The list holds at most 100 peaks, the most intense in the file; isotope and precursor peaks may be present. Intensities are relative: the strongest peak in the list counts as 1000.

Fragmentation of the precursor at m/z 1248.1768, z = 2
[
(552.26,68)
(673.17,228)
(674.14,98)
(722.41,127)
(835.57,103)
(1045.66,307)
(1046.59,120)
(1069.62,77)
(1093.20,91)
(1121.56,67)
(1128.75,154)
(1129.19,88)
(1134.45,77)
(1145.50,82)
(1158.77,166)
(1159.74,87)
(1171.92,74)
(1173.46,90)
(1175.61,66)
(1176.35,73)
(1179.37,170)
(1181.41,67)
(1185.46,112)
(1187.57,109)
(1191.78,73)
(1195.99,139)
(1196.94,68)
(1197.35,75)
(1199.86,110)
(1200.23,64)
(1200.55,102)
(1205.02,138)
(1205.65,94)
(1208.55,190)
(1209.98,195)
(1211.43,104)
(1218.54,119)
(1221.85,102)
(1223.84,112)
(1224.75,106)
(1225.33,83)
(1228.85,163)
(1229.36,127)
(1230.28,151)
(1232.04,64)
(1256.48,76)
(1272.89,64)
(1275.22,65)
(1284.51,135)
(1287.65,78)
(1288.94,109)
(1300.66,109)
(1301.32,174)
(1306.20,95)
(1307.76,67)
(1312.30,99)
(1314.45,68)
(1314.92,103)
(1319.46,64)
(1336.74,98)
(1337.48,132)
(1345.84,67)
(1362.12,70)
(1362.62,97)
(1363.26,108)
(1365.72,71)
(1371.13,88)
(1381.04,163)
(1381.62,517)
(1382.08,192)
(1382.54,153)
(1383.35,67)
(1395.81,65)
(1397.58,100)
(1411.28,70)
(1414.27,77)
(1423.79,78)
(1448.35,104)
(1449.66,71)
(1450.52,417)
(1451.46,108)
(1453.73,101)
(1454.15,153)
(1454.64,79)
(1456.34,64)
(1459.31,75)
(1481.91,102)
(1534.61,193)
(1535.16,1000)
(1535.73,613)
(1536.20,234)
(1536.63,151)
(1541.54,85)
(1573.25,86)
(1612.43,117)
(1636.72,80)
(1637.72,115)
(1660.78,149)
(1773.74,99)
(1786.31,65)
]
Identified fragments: y2 +TK[TMTpro] 552.26 | y4 +GL 722.41 | y5 +L 835.57 | y7 +PI 1045.66 | y8 +L 1158.77 | b8 1208.55 | b9 +E 1337.48 | b10 +L 1450.52 | b12 +PI 1660.78 | b13 +L 1773.74 | b9-H2O 1319.46 | y7 M+1 1046.59 | y8 M+1 1159.74 | b10 M+1 1451.46
Best candidate: [TMTpro]-YGFSC[Carbamidomethyl]SSDELPILGLTK[TMTpro]
Probability: 70%

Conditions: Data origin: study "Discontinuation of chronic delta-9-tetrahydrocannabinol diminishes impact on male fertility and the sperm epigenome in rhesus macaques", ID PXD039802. The sample material stems from Macaca mulatta. Conditions of this sample: run type: fraction series; material: seminal fluid; mixed conditions: pre-THC, moderate THC, heavy THC and post-discontinuation samples plus pooled reference. Proteins were proteolysed with trypsin. Which instrument? Orbitrap Fusion. The fragment scans are low resolution (about ±0.5 m/z).